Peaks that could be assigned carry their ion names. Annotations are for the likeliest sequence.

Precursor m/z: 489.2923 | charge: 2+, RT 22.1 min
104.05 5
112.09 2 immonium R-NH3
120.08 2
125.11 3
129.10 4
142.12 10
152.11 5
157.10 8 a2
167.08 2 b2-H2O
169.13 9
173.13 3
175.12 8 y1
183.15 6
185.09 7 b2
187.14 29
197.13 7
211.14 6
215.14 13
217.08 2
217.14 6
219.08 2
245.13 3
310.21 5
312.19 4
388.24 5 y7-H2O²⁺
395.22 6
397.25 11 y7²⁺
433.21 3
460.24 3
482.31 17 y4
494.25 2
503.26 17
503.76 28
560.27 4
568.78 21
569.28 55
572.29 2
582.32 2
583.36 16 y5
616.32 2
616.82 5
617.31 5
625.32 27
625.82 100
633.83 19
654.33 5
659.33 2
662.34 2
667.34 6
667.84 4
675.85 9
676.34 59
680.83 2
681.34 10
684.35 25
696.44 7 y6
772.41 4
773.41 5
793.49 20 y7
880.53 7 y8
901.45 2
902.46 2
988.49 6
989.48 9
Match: PSPLTPLPR (near certain)
Elemental formula: C45H76N12O12
Calculated mass: 976.5706 Da
Mass error: -0.5 ppm
Matched intensity: 16%
Measured neutral mass: 976.570 Da
Termini: one end was not made by the enzyme
Stretches of unproven order: P6-P8

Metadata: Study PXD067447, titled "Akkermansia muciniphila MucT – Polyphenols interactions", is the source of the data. Species of origin: Akkermansia muciniphila ATCC BAA-835. Conditions of this sample: strain: MucT (ATCC BAA-835); material: cells; medium: basal medium; treatment: vehicle control; time: 12 h. Digestion enzyme: trypsin. MS2 spectra: HCD, acquired on Orbitrap Exploris 480.